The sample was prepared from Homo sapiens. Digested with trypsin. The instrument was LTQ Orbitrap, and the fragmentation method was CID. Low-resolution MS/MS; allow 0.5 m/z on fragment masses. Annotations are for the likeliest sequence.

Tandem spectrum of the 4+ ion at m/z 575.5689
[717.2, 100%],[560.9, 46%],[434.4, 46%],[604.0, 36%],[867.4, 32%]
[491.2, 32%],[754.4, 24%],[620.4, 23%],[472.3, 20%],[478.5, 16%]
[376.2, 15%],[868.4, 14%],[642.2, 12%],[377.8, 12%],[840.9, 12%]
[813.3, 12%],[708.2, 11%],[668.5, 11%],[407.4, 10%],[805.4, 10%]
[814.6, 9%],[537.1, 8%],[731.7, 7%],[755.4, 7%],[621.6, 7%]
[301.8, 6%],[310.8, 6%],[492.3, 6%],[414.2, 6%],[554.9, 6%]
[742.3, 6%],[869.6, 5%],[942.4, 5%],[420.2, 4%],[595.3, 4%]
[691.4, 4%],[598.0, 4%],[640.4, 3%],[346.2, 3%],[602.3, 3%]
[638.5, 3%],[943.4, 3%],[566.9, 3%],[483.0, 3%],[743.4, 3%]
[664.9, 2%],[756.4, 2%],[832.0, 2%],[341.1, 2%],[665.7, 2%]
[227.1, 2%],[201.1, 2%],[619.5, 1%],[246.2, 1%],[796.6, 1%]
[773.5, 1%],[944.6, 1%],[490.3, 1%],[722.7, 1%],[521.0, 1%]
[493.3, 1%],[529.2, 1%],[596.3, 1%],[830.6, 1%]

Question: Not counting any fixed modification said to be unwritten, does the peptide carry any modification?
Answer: Affirmative: a TMT 6/10/11-plex tag on the N-terminus and a TMT 6/10/11-plex tag on K17.

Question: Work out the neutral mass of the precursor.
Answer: First m/z − 1.00728, then × 4: 2298.246 Da.

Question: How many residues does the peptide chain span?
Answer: 17 residues.

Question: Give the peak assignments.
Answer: {"376.2": "y1 +K(tmt)", "491.2": "y2 +D", "620.4": "y3 +E", "310.8": "y3^2", "691.4": "y4 +A", "346.2": "y4^2", "668.5": "y10^2", "717.2": "y11^2 +P", "414.2": "b2 +(tmt)-AI", "640.4": "b4 +PE", "754.4": "b5 +N", "377.8": "b5^2", "867.4": "b6 +L", "434.4": "b6^2", "638.5": "b10^2", "805.4": "b13^2 +ADF", "840.9": "b14^2 +A", "602.3": "y3-H2O", "492.3": "y2+i", "621.6": "y3+i", "755.4": "b5+i", "868.4": "b6+i"}

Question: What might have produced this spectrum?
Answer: (tmt)-AIPENLPPLTADFAEDK(tmt)
Estimated probability: 99%
Also possible: none found

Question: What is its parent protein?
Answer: Albumin (ALB, P02769, Bos taurus), residues 320 to 336.

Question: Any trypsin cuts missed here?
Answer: Zero.

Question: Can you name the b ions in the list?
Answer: b2, b4, b5, b6, b10, b13 and b14.